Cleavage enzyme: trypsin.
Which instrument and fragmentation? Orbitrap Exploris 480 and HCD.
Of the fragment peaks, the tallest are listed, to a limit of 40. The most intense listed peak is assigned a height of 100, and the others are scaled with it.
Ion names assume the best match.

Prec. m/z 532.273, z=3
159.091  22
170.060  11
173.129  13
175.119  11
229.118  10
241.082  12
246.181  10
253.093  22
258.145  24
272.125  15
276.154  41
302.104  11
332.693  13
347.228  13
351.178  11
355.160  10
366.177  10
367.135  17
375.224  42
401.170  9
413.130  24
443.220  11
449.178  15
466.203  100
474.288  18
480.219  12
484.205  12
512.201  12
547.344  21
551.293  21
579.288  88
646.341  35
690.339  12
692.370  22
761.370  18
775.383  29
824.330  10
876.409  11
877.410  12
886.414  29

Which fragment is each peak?
229.118	internal DI
253.093	internal HD
258.145	y2-18
272.125	internal GDV
276.154	y2
351.178	b3
366.177	internal HDI
367.135	internal NHD
375.224	y3
401.170	internal EGDV
443.220	y8-18(2+)
449.178	b4-17
466.203	b4
474.288	y4
480.219	internal NHDI
551.293	a5
579.288	b5
646.341	y6
692.370	b6
775.383	y7
886.414	y8-17

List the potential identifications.
- VNHDIIQEGDVVEK - 99%

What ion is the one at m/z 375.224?
The signal at m/z 375.224 corresponds to y3, namely the last 3 residues (VEK), charge 1+.

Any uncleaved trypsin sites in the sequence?
None.